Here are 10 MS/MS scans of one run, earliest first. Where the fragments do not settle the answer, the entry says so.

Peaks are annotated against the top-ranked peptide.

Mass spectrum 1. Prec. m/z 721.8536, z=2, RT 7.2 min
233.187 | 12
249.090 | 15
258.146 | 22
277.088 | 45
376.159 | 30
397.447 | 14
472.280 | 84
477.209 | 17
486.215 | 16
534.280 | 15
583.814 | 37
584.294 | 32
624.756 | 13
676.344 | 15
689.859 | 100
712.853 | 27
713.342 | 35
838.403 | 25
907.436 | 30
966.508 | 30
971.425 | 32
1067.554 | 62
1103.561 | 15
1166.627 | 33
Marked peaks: 689.859 -> prec-CH4SO++; 472.280 -> y4; 1067.554 -> y9; 277.088 -> b2; 583.814 -> y10++; 713.342 -> prec-NH3++; 1166.627 -> y10; 971.425 -> b8; 966.508 -> y8; 907.436 -> b8-CH4SO; 376.159 -> b3; 712.853 -> prec-H2O++; 838.403 -> y7; 258.146 -> y2-H2O; 477.209 -> b4; 486.215 -> b8++; 534.280 -> y9++; 1103.561 -> b10-CH4SO; 249.090 -> a2
Proposed peptide: M[+15.9949]EVTKDNHPVEK
Conf.: fairly confident, 90%
Formula: C60H99N17O22S
Theoretical neutral mass: 1441.6871 Da
Intensity explained: 88%
Bond coverage: 5 of 11
Observed mass: 1441.693 Da

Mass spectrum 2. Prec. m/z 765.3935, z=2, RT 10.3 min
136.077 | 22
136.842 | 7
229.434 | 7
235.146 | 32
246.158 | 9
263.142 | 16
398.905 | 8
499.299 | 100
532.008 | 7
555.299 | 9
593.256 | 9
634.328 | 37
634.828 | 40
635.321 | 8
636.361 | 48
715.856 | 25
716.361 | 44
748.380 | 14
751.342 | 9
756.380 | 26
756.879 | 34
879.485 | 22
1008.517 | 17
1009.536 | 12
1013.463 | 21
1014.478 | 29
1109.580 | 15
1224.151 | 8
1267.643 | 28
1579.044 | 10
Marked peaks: 499.299 -> y5; 636.361 -> y6; 634.828 -> y12++ iso1; 634.328 -> y12++; 756.879 -> prec-NH3++; 235.146 -> a2; 1014.478 -> b9-NH3; 1267.643 -> y12; 756.380 -> prec-H2O++; 715.856 -> y13++; 879.485 -> y8; 136.077 -> Imm-Y; 1013.463 -> b9-H2O; 1008.517 -> y9; 263.142 -> b2; 1109.580 -> y10; 555.299 -> y10++; 246.158 -> y2
Proposed peptide: VYGTTEDKHPGVAR
Conf.: confident, 99%
Formula: C66H104N20O22
Theoretical neutral mass: 1528.7634 Da
Intensity explained: 78%
Bond coverage: 8 of 13
Observed mass: 1528.772 Da

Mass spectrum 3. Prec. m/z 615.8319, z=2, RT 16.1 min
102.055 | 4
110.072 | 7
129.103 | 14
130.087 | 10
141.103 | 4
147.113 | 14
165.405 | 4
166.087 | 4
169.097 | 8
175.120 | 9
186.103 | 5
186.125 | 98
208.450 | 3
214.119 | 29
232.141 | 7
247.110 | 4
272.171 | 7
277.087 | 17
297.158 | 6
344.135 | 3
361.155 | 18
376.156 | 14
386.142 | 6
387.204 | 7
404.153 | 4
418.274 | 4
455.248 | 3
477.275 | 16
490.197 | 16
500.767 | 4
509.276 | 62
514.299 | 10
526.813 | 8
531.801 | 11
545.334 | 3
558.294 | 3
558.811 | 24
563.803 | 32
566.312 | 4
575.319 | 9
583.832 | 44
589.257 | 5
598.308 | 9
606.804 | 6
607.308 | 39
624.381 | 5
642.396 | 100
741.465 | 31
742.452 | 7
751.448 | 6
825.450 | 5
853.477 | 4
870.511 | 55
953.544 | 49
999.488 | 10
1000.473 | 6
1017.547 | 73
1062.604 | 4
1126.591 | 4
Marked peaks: 642.396 -> y5; 186.125 -> a2; 1017.547 -> y8; 509.276 -> y8++; 870.511 -> y7; 953.544 -> y8-CH4SO; 583.832 -> prec-CH4SO++; 741.465 -> y6; 214.119 -> b2; 558.811 -> y9++; 361.155 -> b3; 277.087 -> internal-M[+15.9949]E; 490.197 -> b4; 477.275 -> y8-CH4SO++; 376.156 -> internal-VM[+15.9949]E; 129.103 -> y1-H2O; 147.113 -> y1; 130.087 -> y1-NH3; 526.813 -> y9-CH4SO++; 297.158 -> b3-CH4SO; 624.381 -> y5-H2O; 853.477 -> y7-NH3; 102.055 -> Imm-E; 500.767 -> y8-NH3++; 247.110 -> internal-VM[+15.9949]
Proposed peptide: NVM[+15.9949]EVPRLEK
Conf.: confident, 99%
Formula: C52H91N15O17S
Theoretical neutral mass: 1229.6438 Da
Intensity explained: 73%
Bond coverage: 6 of 9
Observed mass: 1229.649 Da

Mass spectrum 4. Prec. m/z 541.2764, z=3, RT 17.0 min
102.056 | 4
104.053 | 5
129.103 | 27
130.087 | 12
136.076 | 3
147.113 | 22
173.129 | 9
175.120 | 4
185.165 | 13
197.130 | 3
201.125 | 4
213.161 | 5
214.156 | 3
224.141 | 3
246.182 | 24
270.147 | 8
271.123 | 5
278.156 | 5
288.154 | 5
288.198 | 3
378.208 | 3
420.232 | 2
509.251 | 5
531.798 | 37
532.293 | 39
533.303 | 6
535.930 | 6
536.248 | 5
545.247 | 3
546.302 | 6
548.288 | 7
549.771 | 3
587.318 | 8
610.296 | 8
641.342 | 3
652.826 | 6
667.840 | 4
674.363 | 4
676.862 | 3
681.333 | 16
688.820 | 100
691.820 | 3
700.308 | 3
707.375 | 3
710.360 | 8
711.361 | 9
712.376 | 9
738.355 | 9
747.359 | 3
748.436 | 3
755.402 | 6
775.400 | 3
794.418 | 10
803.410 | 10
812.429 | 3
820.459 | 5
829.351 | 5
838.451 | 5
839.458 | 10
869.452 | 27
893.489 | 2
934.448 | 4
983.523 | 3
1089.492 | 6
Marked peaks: 688.820 -> b11++; 129.103 -> y1-H2O; 246.182 -> y2; 147.113 -> y1; 130.087 -> y1-NH3; 738.355 -> b12++; 610.296 -> y10-H2O++; 548.288 -> internal-LRYD; 288.154 -> b2; 271.123 -> b2-NH3; 829.351 -> b7; 104.053 -> Imm-M; 667.840 -> y11++; 102.056 -> Imm-E; 549.771 -> b9++; 136.076 -> Imm-Y; 700.308 -> b6
Proposed peptide: MRPEGEELRYDVK
Conf.: confident, 99%
Formula: C69H112N20O23S
Theoretical neutral mass: 1620.7930 Da
Intensity explained: 42%
Bond coverage: 6 of 12
Observed mass: 1620.807 Da

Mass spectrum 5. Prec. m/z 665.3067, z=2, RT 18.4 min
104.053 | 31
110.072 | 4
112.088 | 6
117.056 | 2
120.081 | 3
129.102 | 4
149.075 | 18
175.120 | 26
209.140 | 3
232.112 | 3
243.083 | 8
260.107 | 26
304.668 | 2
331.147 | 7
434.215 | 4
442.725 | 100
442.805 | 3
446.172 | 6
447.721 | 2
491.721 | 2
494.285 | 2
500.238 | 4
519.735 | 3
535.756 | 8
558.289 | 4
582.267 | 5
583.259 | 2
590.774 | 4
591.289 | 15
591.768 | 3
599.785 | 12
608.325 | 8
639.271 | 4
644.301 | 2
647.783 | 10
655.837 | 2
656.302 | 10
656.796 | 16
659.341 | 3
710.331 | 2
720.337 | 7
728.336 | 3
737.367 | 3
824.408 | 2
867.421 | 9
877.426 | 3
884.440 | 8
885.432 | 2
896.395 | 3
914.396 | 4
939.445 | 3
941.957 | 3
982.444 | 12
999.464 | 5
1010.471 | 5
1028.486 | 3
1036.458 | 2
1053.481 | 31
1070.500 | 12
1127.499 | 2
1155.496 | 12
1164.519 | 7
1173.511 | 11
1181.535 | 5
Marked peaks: 442.725 -> y6++; 104.053 -> Imm-M; 1053.481 -> y8-NH3; 260.107 -> b2; 175.120 -> y1; 656.796 -> prec-NH3++; 1070.500 -> y8; 982.444 -> y7-NH3; 1155.496 -> b9; 599.785 -> y9++; 656.302 -> prec-H2O++; 867.421 -> y6-NH3; 535.756 -> y8++; 884.440 -> y6; 608.325 -> y4; 243.083 -> b2-NH3; 720.337 -> y5-NH3; 331.147 -> b3; 446.172 -> b4; 112.088 -> Imm-R-NH3; 999.464 -> y7; 1181.535 -> y9-NH3; 500.238 -> y7++; 590.774 -> y9-H2O++; 434.215 -> y6-NH3++; 232.112 -> a2; 120.081 -> Imm-F; 737.367 -> y5; 491.721 -> y7-NH3++; 1127.499 -> a9; 494.285 -> y3
Proposed peptide: MQADFENYRR
Conf.: confident, 99%
Formula: C56H84N18O18S
Theoretical neutral mass: 1328.5932 Da
Intensity explained: 73%
Bond coverage: 8 of 9
Observed mass: 1328.599 Da

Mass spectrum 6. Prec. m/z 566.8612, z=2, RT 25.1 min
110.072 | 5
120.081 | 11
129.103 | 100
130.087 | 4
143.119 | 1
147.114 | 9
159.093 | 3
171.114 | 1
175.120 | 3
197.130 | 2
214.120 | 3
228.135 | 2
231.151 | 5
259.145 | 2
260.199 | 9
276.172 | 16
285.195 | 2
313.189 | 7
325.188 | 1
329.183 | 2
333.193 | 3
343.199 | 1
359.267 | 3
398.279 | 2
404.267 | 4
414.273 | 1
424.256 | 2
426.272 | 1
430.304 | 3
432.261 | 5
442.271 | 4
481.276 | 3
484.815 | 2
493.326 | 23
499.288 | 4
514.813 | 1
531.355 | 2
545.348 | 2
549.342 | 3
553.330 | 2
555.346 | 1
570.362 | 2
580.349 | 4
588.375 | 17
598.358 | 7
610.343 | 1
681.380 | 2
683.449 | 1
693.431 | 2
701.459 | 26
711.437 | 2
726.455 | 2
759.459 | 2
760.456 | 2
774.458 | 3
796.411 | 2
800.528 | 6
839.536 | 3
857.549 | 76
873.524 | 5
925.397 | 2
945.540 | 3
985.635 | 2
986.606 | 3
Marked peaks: 129.103 -> y1-H2O; 857.549 -> y9; 701.459 -> y7; 493.326 -> y10++; 588.375 -> y6; 276.172 -> b2; 120.081 -> Imm-F; 147.114 -> y1; 260.199 -> y2; 800.528 -> y8; 873.524 -> b9; 432.261 -> b4; 404.267 -> a4; 130.087 -> y1-NH3; 774.458 -> b8; 986.606 -> b10; 333.193 -> b3; 430.304 -> y4; 839.536 -> y9-H2O; 359.267 -> y3; 570.362 -> y6-H2O; 484.815 -> y10-NH3++; 259.145 -> b2-NH3; 329.183 -> internal-GTAV; 545.348 -> b5; 531.355 -> y5; 398.279 -> internal-KGVL; 285.195 -> internal-KGV; 343.199 -> internal-LGTA; 171.114 -> internal-LG; 683.449 -> y7-H2O; 143.119 -> internal-LG-CO
Proposed peptide: FKGVLGTAVLK
Conf.: confident, 99%
Formula: C54H93N13O13
Theoretical neutral mass: 1131.7016 Da
Intensity explained: 81%
Bond coverage: 10 of 10
Observed mass: 1131.708 Da

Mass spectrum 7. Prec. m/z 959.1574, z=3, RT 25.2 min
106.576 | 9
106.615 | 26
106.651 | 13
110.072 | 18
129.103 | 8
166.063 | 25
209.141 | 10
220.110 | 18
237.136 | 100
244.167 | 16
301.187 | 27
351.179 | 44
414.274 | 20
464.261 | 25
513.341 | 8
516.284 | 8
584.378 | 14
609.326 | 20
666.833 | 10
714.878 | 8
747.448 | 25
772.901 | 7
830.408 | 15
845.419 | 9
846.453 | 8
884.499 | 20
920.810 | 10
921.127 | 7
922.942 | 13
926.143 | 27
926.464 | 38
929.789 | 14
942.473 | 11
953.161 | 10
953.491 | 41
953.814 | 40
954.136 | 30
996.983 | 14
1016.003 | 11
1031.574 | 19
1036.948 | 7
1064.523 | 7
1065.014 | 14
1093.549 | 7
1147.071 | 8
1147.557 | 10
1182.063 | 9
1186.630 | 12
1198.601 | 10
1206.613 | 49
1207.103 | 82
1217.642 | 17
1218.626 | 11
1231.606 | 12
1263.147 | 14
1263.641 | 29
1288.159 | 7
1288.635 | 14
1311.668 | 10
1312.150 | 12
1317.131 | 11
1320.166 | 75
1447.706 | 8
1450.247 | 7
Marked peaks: 237.136 -> b2; 1320.166 -> y23++; 1206.613 -> y21++; 351.179 -> b3; 953.491 -> prec-NH3+++; 1263.641 -> y22++ iso1; 301.187 -> y3; 464.261 -> b4; 747.448 -> y7; 414.274 -> y4; 609.326 -> y11++; 884.499 -> y8; 1031.574 -> y9; 110.072 -> Imm-H; 1217.642 -> y11; 244.167 -> y2; 584.378 -> y6; 1263.147 -> y22++; 1065.014 -> b18++; 922.942 -> b16++; 1231.606 -> b21++; 1186.630 -> b10; 209.141 -> a2; 666.833 -> y12++; 953.161 -> prec-H2O+++; 1311.668 -> y23-NH3++; 1182.063 -> b20++; 845.419 -> y15++; 1447.706 -> y13; 513.341 -> y5; 516.284 -> y9++; 714.878 -> b12++; 846.453 -> b7; 129.103 -> y1-H2O; 1093.549 -> y19++
Proposed peptide: VHNLPERPKDIEDDGEFHYAVLGPK
Conf.: confident, 99%
Formula: C129H195N35O40
Theoretical neutral mass: 2874.4301 Da
Intensity explained: 60%
Bond coverage: 17 of 24
Observed mass: 2874.450 Da

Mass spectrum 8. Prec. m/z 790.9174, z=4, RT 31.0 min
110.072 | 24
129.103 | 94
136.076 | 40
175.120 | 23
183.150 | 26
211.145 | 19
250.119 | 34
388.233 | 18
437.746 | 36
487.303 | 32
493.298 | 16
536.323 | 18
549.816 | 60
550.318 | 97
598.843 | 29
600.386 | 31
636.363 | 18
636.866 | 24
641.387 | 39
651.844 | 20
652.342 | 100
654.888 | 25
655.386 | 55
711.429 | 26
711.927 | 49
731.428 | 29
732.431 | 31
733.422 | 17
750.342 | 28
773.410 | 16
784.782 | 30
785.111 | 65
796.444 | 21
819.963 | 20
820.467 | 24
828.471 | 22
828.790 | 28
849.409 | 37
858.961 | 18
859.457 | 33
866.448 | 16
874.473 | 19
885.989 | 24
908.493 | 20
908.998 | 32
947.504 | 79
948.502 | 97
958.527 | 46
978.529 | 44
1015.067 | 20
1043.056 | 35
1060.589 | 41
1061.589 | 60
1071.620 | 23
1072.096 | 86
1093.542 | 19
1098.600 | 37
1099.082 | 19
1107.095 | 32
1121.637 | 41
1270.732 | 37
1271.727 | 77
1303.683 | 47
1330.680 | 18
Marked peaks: 655.386 -> y11-H2O++; 978.529 -> y17++; 641.387 -> y5-H2O; 849.409 -> b8; 1043.056 -> y18++; 1107.095 -> y19++; 750.342 -> b7; 110.072 -> Imm-H; 175.120 -> y1
Proposed peptide: HVATPDEVVQEGDEVEVKVLNVDRAEKR
Conf.: tentative, 60%
Lower-ranked matches: something unlisted, tentative, 40%
Observed mass: 3159.640 Da
Probably mixed in: KVNIVVHGHNPLLSEMIVAAAR, charge 3, m/z 790.12; its peaks: 388.233 -> y4; 487.303 -> y5; 600.386 -> y6; 731.428 -> y7; 947.504 -> y9; 1060.589 -> y10

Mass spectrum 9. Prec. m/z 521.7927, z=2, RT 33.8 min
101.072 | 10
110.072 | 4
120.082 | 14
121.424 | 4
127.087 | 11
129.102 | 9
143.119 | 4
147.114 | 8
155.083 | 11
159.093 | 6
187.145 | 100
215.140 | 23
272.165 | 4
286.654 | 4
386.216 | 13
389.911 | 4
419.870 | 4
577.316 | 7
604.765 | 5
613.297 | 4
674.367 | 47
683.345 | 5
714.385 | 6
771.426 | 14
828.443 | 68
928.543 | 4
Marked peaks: 187.145 -> a2; 828.443 -> y7; 674.367 -> y5; 215.140 -> b2; 120.082 -> Imm-F; 771.426 -> y6; 386.216 -> y6++; 127.087 -> internal-GP-CO; 155.083 -> internal-GP; 129.102 -> y1-H2O; 147.114 -> y1; 577.316 -> y4; 159.093 -> Imm-W; 272.165 -> b3
Proposed peptide: TLGPPPFWK
Conf.: confident, 99%
Formula: C53H75N11O11
Theoretical neutral mass: 1041.5648 Da
Intensity explained: 85%
Bond coverage: 5 of 8
Observed mass: 1041.571 Da

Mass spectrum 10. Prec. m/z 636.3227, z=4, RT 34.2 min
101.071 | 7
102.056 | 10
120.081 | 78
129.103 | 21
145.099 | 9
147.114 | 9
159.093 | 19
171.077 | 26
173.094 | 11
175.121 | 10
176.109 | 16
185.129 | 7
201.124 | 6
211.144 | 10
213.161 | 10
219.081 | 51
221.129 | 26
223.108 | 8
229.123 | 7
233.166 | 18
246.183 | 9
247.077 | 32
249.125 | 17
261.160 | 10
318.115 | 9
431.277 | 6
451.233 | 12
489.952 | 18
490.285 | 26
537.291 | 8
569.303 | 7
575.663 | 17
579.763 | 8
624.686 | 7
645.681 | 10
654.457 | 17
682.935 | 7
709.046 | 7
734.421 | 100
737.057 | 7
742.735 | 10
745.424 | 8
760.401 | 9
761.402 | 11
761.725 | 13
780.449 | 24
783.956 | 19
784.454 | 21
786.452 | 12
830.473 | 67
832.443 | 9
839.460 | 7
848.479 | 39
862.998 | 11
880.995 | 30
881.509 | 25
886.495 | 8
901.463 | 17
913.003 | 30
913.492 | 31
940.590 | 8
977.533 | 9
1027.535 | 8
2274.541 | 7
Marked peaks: 734.421 -> y12++; 219.081 -> a2; 848.479 -> y14++; 247.077 -> b2; 913.003 -> y15++; 490.285 -> y12+++ iso1; 784.454 -> y13++ iso1; 783.956 -> y13++; 489.952 -> y12+++; 102.056 -> Imm-E; 175.121 -> y1; 318.115 -> b3; 101.071 -> Imm-Q; 431.277 -> y3
Proposed peptide: DMATGNQEEVPLDRLAEEIKQR
Conf.: fairly confident, 90%
Formula: C105H176N32O39S
Theoretical neutral mass: 2541.2493 Da
Intensity explained: 34%
Bond coverage: 8 of 21
Observed mass: 2541.262 Da

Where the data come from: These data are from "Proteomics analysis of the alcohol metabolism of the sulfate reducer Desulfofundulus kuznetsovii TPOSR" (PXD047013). This sample is of Desulfofundulus sp. TPOSR origin. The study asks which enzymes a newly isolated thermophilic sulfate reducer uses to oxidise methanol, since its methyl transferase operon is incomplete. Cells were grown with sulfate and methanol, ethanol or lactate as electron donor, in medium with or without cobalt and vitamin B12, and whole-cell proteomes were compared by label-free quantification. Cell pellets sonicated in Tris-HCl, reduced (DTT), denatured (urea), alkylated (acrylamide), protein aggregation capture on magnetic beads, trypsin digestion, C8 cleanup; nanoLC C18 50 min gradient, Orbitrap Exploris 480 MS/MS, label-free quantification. Sample conditions: strain: TPOSR (DSM 110707); genome: GCF_011393055.1; material: cells; treatment: lactate (20 mM) as electron donor; time: mid-exponential phase. Proteolysis: trypsin. Spectra were acquired by HCD fragmentation; the instrument was Orbitrap Exploris 480.